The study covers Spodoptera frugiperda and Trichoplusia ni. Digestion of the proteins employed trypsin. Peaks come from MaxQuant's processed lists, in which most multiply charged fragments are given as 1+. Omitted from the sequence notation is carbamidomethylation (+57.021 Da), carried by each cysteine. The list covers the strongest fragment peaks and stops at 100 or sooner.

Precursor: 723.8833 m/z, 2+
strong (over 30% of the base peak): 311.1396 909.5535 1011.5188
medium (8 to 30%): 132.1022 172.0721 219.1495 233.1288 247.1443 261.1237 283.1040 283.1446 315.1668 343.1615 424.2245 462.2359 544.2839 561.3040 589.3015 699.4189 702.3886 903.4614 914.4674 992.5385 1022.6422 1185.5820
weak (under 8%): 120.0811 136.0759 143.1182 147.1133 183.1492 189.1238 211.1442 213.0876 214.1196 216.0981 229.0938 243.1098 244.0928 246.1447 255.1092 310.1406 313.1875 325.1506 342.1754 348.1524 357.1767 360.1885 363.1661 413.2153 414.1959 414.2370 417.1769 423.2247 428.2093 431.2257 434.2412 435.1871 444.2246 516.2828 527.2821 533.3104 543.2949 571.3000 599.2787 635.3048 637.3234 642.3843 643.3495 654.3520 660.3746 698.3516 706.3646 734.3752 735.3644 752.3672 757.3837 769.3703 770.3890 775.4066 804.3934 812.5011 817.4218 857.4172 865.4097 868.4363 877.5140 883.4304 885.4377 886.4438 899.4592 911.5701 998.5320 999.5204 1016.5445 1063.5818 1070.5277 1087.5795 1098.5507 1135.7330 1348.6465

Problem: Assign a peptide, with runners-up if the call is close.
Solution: VFTNVVDQLANGGL
Confidence in the match: very strong

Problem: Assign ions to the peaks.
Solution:
120.0811 → imm F
132.1022 → y1
189.1238 → y2
219.1495 → a2
229.0938 → int(NGG)
243.1098 → int(ANG)
246.1447 → y3
247.1443 → b2
313.1875 → int(NVV)
315.1668 → int(TNV)
342.1754 → y4-H2O
343.1615 → y4-NH3
357.1767 → int(DQL)
360.1885 → y4
363.1661 → int(FTN)
414.1959 → y5-NH3
414.2370 → int(TNVV)
431.2257 → y5
434.2412 → a4
444.2246 → b4-H2O
462.2359 → b4
527.2821 → y6-NH3
533.3104 → a5
543.2949 → b5-H2O
561.3040 → b5
643.3495 → b6-NH3
660.3746 → b6
757.3837 → b7-H2O
775.4066 → b7
903.4614 → b8
998.5320 → b9-H2O
999.5204 → b9-NH3
1016.5445 → b9
1087.5795 → b10

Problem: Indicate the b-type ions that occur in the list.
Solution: b2, b4, b5, b6, b7, b8, b9 and b10.

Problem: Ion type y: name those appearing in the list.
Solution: y1, y2, y3, y4 and y5.

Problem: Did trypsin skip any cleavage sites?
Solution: Zero.

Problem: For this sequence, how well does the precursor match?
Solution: Compared with the calculated m/z (723.8830), the error amounts to +0.4 ppm.